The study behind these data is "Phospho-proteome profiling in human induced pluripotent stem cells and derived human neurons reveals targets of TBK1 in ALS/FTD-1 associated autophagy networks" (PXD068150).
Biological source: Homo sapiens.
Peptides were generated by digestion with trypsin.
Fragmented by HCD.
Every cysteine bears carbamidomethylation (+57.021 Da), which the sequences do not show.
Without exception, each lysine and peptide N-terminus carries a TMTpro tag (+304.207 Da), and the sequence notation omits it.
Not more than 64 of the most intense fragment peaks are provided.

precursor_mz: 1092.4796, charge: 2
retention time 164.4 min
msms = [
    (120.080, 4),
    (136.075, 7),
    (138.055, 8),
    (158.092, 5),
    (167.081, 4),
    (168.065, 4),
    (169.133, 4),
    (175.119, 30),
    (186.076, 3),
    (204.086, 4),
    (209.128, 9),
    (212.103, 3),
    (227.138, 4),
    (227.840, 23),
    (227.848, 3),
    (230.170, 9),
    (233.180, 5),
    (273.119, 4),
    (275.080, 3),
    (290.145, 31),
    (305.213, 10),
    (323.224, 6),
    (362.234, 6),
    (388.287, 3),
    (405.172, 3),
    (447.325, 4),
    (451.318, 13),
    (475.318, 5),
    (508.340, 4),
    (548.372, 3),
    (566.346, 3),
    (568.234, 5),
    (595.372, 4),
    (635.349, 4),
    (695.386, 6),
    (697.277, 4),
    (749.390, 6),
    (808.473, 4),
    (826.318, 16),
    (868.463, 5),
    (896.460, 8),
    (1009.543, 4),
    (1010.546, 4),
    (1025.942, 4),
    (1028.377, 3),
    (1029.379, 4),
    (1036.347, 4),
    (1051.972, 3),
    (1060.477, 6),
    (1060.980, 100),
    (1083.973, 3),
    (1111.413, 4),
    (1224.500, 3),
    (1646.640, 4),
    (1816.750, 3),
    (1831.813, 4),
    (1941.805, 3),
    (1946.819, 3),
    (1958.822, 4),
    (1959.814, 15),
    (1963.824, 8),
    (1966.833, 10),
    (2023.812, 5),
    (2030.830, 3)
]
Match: GLCNFLM(+15.99)SDEEYDDR
How sure: 99%
Next best: none
Formula: C85[13C]7H139N21[15N]2O34S2; Calculated monoisotopic mass: 2182.9472 Da; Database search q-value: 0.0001; Species: Homo sapiens; Measured neutral mass: 2182.945 Da; Residues the ladder does not order: S8-D9
Peaks accounted for:
| m/z | ion |
|---|---|
| 120.080 | F immonium |
| 136.075 | Y immonium |
| 158.092 | y1-NH3 |
| 175.119 | y1 |
| 273.119 | y2-NH3 |
| 290.145 | y2 |
| 305.213 | cleaved tag |
| 362.234 | b1 |
| 405.172 | y3 |
| 447.325 | a2 |
| 475.318 | b2 |
| 568.234 | y4 |
| 635.349 | b3 |
| 697.277 | y5 |
| 749.390 | b4 |
| 826.318 | y6 |
| 868.463 | a5 |
| 896.460 | b5 |
| 1009.543 | b6 |
| 1010.546 | b6 isotope |
| 1028.377 | y8 |
| 1029.379 | y8 isotope |
| 1060.477 | parent-CH4SO++ |
| 1083.973 | parent-NH3++ |
| 1111.413 | y9-CH4SO |
| 1224.500 | y10-CH4SO |